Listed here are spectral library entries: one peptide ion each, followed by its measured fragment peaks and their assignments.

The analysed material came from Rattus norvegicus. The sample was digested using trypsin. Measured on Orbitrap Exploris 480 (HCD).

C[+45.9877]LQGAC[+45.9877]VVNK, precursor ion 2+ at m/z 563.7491
110.071(0.084)
120.081(0.108)
122.009(0.090) a1
129.102(0.172) y1-H2O
130.086(0.057) y1-NH3
131.118(0.024)
136.075(0.124)
147.113(0.134) y1
169.133(0.030)
171.077(0.023)
175.054(0.153)
175.118(0.042)
186.087(0.028) internal QG
187.090(0.182)
215.084(0.024)
223.057(0.194)
226.119(0.043)
235.093(1.000) a2
242.150(0.043) internal LQ
244.129(0.047) y2-NH3
251.051(0.083)
261.156(0.271) y2
263.088(0.195) b2
278.063(0.048) internal GAC[+45.9877]
280.115(0.027)
296.109(0.045)
343.198(0.023) y3-NH3
349.137(0.040)
360.224(0.201) y3
361.099(0.047)
377.131(0.119) internal GAC[+45.9877]V
389.094(0.075)
391.146(0.031) b3
403.229(0.023)
423.702(0.249)
432.707(0.021) y8++
443.183(0.028)
459.295(0.073) y4
460.168(0.067)
476.200(0.041)
487.180(0.021)
488.164(0.096)
505.189(0.022)
530.209(0.030)
566.295(0.023)
586.243(0.032)
587.230(0.035)
608.290(0.115) y5
617.240(0.075)
641.321(0.022)
679.326(0.072) y6
694.388(0.030)
719.326(0.024) y7-NH3
736.347(0.504) y7
746.280(0.079)
846.394(0.064)
847.380(0.303) y8-NH3
857.308(0.035)
864.403(0.205) y8
875.326(0.159)
879.409(0.032)
880.408(0.034)
881.408(0.038)
1024.322(0.055)
Est. probability: 99%

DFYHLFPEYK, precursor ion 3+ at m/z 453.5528
110.071(0.217) imm H
120.081(1.000) imm F
129.102(0.130) y1-H2O
130.065(0.035)
130.086(0.070) y1-NH3
136.076(0.233) imm Y
147.113(0.129) y1
166.061(0.056)
172.075(0.028)
175.087(0.100)
175.119(0.101)
183.149(0.129)
190.087(0.025)
199.108(0.030) internal PE-CO
211.144(0.067)
217.098(0.040)
223.155(0.026) internal HL-CO
227.103(0.108) internal PE
233.165(0.463) internal LF-CO
235.108(0.557) a2
249.159(0.024)
251.150(0.067) internal HL
261.159(0.108) internal LF
263.103(0.040) b2
263.138(0.024)
268.639(0.137) y4++
273.135(0.061) internal YH-CO
284.105(0.070)
292.167(0.028) y2-H2O
301.129(0.240) internal YH
310.176(0.330) y2
310.218(0.025)
324.179(0.843)
380.675(0.030)
390.166(0.058) internal PEY
398.193(0.063)
414.212(0.122) internal YHL
421.210(0.061) y3-H2O
437.213(0.206)
439.219(0.048) y3
448.197(0.036) internal FYH
467.244(0.185) y7++
503.207(0.045)
528.190(0.056)
531.257(0.029)
533.276(0.043)
535.232(0.033) a4
536.272(0.397) y4
545.215(0.029) b4-H2O
548.778(0.100) y8++
550.299(0.142)
554.289(0.027)
561.280(0.064) internal FYHL
563.225(0.068) b4
616.287(0.029)
630.325(0.031)
641.274(0.038)
647.351(0.945)
648.327(0.035)
676.312(0.067) b5
683.343(0.122) y5
787.381(0.027)
796.424(0.129) y6
823.379(0.030) b6
Est. probability: 99%

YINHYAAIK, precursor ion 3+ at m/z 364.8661
110.071(0.281) imm H
116.071(0.037)
117.066(0.027)
119.049(0.052)
120.081(0.112)
129.102(0.159) y1-H2O
130.066(0.028)
130.086(0.118) y1-NH3
136.076(0.609) imm Y
147.044(0.045)
147.113(0.188) y1
157.061(0.031)
158.092(0.036)
159.077(0.026)
175.119(0.244)
183.113(0.049)
183.151(0.031)
187.108(0.036)
193.132(0.027)
201.123(0.499)
201.146(0.042)
216.124(0.028)
217.602(0.027)
229.119(0.245)
244.165(0.047)
249.160(0.074) a2
252.108(0.034)
253.093(0.114)
275.125(0.042)
280.667(0.030)
288.631(0.065)
298.189(0.027)
322.188(0.159)
332.169(0.025)
338.181(0.037)
343.183(0.039) y6-NH3++
344.146(0.061)
351.702(0.060) y6++
368.183(0.032)
375.157(0.032)
385.256(1.000)
390.151(0.031)
400.208(0.028) y7-NH3++
402.270(0.047) y4
408.723(0.053) y7++
419.244(0.026)
453.201(0.035)
456.749(0.036) y8-NH3++
465.264(0.027) y8++
465.766(0.030) y8++ iso1
486.209(0.034) internal NHYA
500.282(0.614)
505.179(0.048)
513.334(0.037)
540.226(0.027)
565.336(0.052) y5
599.320(0.026)
604.293(0.030)
611.320(0.056)
628.321(0.030)
629.324(0.545)
670.325(0.045)
702.399(0.034) y6
762.378(0.032)
Est. probability: 99%